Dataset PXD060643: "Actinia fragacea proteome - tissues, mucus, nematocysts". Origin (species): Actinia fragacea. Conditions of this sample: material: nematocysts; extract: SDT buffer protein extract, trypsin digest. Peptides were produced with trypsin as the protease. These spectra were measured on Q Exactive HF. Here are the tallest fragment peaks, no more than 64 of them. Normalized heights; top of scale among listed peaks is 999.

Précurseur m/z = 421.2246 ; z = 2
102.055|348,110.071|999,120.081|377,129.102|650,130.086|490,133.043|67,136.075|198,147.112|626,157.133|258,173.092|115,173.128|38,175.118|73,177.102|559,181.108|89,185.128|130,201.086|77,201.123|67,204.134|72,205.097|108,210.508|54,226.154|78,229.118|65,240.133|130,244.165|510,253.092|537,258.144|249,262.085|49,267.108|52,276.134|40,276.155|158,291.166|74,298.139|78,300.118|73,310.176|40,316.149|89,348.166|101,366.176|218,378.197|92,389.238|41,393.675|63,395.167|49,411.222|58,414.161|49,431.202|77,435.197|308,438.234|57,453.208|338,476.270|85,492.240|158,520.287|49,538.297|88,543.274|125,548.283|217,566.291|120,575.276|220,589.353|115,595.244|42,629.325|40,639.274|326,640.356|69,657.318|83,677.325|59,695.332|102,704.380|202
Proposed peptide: HDISIEK (99%)
Monoisotopic mass: 840.4341 Da; Explained intensity: 56%; Bond coverage: 6 of 6; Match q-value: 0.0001; Protein: Uncharacterized protein LOC116299197 (LOC116299197, A0A6P8I555)
Peak annotations:
ion	m/z
immonium H	110.07
y1-H2O	129.10
y1	147.11
b2	253.09
y1-NH3	130.09
immonium E	102.06
b4	453.21
b4-H2O	435.20
y2-H2O	258.14
b3	366.18
b5-H2O	548.28
y6	704.38
y2	276.16
b5	566.29
y5	589.35
b6	695.33
DIS internal	316.15
a5	538.30
y4	476.27
DIS-H2O internal	298.14
IS internal	201.12
DI internal	229.12
b6-H2O	677.33
y3	389.24
IS-CO internal	173.13
Another precursor seems to contribute: GFM[Oxidation]NSSGK (2+, m/z 422.19): y2 204.13, b2 205.10, y3 291.17, y4 378.20, y5 492.24, y6 639.27